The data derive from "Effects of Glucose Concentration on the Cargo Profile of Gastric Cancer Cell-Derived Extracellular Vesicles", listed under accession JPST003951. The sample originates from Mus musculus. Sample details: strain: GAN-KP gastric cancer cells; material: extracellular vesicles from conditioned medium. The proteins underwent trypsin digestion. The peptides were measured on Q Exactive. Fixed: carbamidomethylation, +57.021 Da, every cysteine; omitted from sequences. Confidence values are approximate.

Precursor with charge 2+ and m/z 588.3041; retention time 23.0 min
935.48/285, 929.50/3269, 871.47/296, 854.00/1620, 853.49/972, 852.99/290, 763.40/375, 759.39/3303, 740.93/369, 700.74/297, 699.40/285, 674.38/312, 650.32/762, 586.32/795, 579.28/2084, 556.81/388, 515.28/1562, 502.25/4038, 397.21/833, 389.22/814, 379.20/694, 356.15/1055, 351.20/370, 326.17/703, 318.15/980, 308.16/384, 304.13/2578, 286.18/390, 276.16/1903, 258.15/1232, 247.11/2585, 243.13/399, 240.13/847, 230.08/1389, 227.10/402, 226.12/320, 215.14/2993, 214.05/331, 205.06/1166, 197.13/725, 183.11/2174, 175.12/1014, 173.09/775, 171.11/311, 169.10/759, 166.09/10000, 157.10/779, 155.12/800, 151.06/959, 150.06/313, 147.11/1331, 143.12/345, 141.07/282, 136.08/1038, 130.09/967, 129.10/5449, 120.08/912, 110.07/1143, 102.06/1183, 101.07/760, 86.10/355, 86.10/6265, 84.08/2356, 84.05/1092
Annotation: 86.10 immonium L/I, 129.10 y1-H2O, 502.25 y4, 759.39 y7, 929.50 y9, 247.11 b2, 304.13 b3, 84.08 immonium K-NH3, 183.11 b2-CH4SO, 276.16 y2, 147.11 y1, 258.15 y2-H2O, 102.06 immonium E, 84.05 immonium E-H2O, 356.15 internal PEE, 318.15 internal M[Oxidation]GL, 130.09 y1-NH3, 240.13 b3-CH4SO
Peptide matches:
#1 VM[Oxidation]GLGLSPEEK	firm
Monoisotopic mass: 1174.5904 Da; Mass error: +2.8 ppm; Share of listed intensity explained: 50%; Cleavages seen: 6 of 10; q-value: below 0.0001; Protein's organism: Mus musculus